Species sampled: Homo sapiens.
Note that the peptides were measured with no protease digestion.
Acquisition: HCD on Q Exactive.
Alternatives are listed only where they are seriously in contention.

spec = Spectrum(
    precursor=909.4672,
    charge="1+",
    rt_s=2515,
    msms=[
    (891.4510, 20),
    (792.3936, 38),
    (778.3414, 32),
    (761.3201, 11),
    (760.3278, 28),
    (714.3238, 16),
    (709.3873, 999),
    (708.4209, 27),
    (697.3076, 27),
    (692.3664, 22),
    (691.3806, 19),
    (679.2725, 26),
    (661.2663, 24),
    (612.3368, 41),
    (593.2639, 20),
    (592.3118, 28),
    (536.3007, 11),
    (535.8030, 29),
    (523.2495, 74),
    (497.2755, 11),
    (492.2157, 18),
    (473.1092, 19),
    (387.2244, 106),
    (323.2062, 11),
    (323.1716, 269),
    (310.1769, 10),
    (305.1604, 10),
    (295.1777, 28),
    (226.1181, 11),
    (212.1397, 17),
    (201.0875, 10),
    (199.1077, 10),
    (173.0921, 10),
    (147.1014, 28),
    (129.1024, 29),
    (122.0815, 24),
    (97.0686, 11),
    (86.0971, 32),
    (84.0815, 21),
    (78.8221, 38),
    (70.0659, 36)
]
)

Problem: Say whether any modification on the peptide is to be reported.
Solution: No.

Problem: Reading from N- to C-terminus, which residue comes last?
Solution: That is valine (V).

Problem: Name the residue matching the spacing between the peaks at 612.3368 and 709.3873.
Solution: The separation is 97.0505, consistent with proline (P) at residue mass 97.0528.

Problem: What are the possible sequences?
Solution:
1. AEPPQPTAV [99%]

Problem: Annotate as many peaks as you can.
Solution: 70.07 is P immonium, 173.09 is a2, 199.11 is int(PT), 201.09 is b2, 226.12 is int(PQ), 323.17 is int(PPQ), 387.22 is y4, 497.28 is y5-18, 523.25 is b5, 592.31 is int(PPQPTA), 612.34 is y6, 691.38 is y7-18, 692.37 is y7-17, 709.39 is y7, 792.39 is b8, 891.45 is precursor-18

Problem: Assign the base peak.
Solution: The ion at m/z 709.3873 is y7, corresponding to the last 7 residues (PPQPTAV), charge 1+.

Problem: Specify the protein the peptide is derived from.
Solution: Microtubule-associated protein 4 (MAP4, P27816), residues 210 to 218.

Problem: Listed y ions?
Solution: y4, y6 and y7.

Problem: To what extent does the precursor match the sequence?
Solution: The calculated m/z comes out at 909.4676, for an error of -0.5 ppm.